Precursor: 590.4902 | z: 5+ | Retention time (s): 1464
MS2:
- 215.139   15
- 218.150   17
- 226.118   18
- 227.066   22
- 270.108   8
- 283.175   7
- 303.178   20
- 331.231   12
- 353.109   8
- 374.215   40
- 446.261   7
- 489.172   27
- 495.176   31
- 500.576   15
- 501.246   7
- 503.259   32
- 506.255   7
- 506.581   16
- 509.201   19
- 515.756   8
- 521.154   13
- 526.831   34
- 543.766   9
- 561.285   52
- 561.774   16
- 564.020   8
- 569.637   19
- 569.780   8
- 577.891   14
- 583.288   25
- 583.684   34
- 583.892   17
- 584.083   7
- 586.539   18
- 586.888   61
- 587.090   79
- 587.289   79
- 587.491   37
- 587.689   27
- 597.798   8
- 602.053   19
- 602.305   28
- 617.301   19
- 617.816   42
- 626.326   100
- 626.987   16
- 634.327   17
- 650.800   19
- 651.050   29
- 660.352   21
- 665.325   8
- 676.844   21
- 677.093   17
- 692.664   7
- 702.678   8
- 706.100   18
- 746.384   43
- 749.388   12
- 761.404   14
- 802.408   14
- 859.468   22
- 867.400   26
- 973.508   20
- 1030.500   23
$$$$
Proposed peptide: EDGNKPGKEDDNGVHVVKPGDTVN[Deamidated]DIAK
Estimated confidence: 90%
Bonds covered: 10 of 27; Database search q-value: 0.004; Measured neutral mass: 2947.415 Da
Annotated peaks: 218.150 y2; 227.066 b2-H2O; 270.108 internal PGD; 283.175 internal KPG; 331.231 y3; 446.261 y4; 515.756 y10(2+); 561.285 y5; 586.888 p-H2O(5+); 587.090 p-NH3(5+); 587.289 p-NH3(5+) M+1; 587.491 p-NH3(5+) M+2; 587.689 p-NH3(5+) M+3; 626.987 y18(3+); 660.352 y6; 665.325 y19(3+); 761.404 y7; 802.408 y23(3+); 1030.500 y10

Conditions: Sample details: organism: Rattus norvegicus; strain: PC12; material: cells; treatment: none (naive); extract: immunoprecipitate, on-bead tryptic digest; mixed pair: Upf1 IP (heavy 18O) and IgG control IP (light 16O). Proteolytic enzyme: trypsin. Setup: Q Exactive, HCD.